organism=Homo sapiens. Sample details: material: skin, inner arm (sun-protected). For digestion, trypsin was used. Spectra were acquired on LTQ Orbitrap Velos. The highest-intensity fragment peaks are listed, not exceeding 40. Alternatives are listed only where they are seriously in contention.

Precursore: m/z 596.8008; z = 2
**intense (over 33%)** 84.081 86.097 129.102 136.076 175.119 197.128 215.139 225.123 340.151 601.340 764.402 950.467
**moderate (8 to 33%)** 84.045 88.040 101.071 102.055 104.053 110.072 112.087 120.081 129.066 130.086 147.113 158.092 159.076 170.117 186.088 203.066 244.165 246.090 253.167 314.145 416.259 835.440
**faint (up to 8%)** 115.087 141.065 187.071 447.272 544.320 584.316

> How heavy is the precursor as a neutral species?
Result 1191.587 Da; calc: (m/z − 1.00728) × 2.

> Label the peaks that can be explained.
175.119 [y1]; 416.259 [y3]; 544.320 [y4]; 601.340 [y5]; 764.402 [y6]; 835.440 [y7]; 950.467 [y8]; 158.092 [y1-NH3]; 584.316 [y5-NH3]; 225.123 [b2-H2O]; 340.151 [b3-H2O]; 102.055 [a1]; 215.139 [a2]; 159.076 [int DA-CO]; 186.088 [int GQ]; 187.071 [int DA]; 314.145 [int GQQ]; 84.045 [imm(E-H2O)]; 86.097 [imm(L/I)]; 88.040 [imm(D)]; 101.071 [imm(Q)]; 112.087 [imm(R-NH3)]; 136.076 [imm(Y)]

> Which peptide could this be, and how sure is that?
EIDAYGQQLR, very high, 99%

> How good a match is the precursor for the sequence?
Since the calculated m/z is 596.8015, the error works out to -1.1 ppm.

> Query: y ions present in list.
y1, y3, y4, y5, y6, y7 and y8.